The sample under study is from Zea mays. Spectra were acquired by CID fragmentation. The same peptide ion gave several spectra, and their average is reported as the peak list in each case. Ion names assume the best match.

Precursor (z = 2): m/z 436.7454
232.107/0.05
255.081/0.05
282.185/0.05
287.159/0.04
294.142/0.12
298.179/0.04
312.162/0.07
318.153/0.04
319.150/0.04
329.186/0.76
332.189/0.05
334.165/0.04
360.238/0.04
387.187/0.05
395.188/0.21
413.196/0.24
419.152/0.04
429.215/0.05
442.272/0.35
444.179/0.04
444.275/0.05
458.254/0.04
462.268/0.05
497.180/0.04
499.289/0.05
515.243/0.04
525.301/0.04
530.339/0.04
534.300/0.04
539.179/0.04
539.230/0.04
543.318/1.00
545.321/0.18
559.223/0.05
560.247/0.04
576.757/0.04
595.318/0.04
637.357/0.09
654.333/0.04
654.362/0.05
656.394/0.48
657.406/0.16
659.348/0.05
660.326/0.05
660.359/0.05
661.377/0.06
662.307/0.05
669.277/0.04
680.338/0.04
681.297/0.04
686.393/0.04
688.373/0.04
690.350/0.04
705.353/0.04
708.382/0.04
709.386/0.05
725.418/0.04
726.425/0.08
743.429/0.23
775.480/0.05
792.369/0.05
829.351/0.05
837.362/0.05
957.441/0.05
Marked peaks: 543.318 y(5); 329.186 y(3); 656.394 y(6); 442.272 y(4); 413.196 b(4)-H2O; 743.429 y(7); 657.406 y(6) isotope; 726.425 y(7)-NH3; 312.162 b(3)-H2O; 680.338 b(7)-H2O; 525.301 y(5)-H2O; 725.418 y(7)-H2O
Matches:
#1 ESITIPGR	99%
Mods: none
Chemical formula: C37H65N11O13
Monoisotopic mass: 871.4763 Da
Explained intensity: 56%
Cleavages seen: 5 of 7
Stretches of unproven order: P6-R8